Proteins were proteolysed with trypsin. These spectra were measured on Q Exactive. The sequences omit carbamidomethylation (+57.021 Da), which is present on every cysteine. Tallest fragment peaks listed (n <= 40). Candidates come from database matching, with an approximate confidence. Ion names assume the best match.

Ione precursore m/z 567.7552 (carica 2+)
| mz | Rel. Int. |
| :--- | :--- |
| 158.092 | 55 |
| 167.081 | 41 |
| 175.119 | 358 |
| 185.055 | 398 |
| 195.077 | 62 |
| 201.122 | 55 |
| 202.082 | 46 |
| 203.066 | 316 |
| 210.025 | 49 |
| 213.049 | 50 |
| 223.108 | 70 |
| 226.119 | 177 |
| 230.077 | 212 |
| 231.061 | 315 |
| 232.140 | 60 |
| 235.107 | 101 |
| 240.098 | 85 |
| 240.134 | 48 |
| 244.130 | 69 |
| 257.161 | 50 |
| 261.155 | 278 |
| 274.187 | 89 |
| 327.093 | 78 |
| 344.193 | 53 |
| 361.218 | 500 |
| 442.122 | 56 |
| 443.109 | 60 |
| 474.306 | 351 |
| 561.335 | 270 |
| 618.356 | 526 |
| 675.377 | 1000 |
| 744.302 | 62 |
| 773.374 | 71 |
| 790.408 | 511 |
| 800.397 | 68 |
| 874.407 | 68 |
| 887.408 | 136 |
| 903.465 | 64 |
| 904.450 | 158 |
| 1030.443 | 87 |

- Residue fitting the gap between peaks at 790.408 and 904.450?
  Subtraction gives 114.042, which matches the residue mass of asparagine (N) (114.043).

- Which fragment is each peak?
  175.119 [y(1) +R]; 274.187 [y(2) +V]; 361.218 [y(3) +S]; 474.306 [y(4) +L]; 561.335 [y(5) +S]; 618.356 [y(6) +G]; 675.377 [y(7) +G]; 790.408 [y(8) +D]; 904.450 [y(9) +N]; 231.061 [b(2) +DD]; 158.092 [y(1)-NH3]; 257.161 [y(2)-NH3]; 344.193 [y(3)-NH3]; 773.374 [y(8)-NH3]; 213.049 [b(2)-H2O]; 327.093 [b(3)-H2O]; 442.122 [b(4)-H2O]; 443.109 [b(4)-NH3]; 203.066 [a(2)]; 201.122 [int SL]; 202.082 [int GGS]; 230.077 [int DN]

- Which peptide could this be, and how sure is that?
  #1 DDNDGGSLSVR - 99%

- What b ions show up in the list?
  b2.

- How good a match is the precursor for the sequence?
  m/z (calc) = 567.7547; error = +0.8 ppm.

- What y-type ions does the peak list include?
  y1, y2, y3, y4, y5, y6, y7, y8 and y9.

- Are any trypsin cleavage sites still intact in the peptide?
  No, none.